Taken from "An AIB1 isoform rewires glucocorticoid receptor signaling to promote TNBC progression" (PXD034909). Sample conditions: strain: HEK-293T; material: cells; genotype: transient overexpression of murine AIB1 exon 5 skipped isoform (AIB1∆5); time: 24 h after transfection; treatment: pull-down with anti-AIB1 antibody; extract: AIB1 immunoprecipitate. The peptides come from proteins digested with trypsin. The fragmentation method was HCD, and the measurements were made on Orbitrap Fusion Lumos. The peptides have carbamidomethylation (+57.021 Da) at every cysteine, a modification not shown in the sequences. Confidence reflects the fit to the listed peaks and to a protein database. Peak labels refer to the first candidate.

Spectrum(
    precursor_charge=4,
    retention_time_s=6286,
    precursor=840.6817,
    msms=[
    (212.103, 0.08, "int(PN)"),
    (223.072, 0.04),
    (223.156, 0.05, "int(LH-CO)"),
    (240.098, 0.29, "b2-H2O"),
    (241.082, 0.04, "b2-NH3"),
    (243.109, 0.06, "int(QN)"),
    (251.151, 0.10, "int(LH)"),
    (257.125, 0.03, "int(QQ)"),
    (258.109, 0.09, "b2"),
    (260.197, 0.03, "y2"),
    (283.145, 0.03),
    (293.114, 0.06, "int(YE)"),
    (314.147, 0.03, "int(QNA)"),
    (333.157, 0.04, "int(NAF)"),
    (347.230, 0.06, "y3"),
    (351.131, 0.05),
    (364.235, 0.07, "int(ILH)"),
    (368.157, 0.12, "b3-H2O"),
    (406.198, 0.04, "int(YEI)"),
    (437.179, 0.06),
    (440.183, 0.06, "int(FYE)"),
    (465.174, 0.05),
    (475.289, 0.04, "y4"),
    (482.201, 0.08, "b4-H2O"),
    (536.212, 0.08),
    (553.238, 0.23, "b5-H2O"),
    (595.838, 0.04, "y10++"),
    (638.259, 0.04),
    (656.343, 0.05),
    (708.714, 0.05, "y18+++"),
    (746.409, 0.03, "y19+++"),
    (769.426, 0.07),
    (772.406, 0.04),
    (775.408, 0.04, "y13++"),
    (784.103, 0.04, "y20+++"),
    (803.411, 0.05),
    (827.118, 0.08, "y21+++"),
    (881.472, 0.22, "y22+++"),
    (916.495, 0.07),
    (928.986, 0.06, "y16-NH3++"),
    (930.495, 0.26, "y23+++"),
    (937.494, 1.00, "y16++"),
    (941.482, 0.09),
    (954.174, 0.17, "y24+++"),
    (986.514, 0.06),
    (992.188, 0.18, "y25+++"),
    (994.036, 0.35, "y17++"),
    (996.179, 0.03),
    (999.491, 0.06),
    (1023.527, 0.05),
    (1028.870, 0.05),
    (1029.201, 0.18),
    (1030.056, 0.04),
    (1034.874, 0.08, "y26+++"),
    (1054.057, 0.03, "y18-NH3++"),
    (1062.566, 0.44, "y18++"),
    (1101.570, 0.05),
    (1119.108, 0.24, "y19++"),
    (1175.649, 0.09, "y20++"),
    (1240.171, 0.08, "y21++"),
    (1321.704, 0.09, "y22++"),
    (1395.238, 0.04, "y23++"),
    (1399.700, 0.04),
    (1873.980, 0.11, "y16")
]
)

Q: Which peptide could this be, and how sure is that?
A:
1. EQQNAFYEILHLPNLTEEQRNGFIQSLK (confidence 99%)

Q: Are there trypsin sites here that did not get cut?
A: 1 missed, following R20.

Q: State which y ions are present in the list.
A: y2, y3, y4, y10, y13, y16, y17, y18, y19, y20, y21, y22, y23, y24, y25 and y26.

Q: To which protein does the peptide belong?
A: Immunoglobulin G-binding protein A (spa, P38507, Staphylococcus aureus), residues 277 to 304.

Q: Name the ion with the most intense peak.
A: It is y16++ at m/z 937.494: the last 16 residues (PNLTEEQRNGFIQSLK), charge 2+.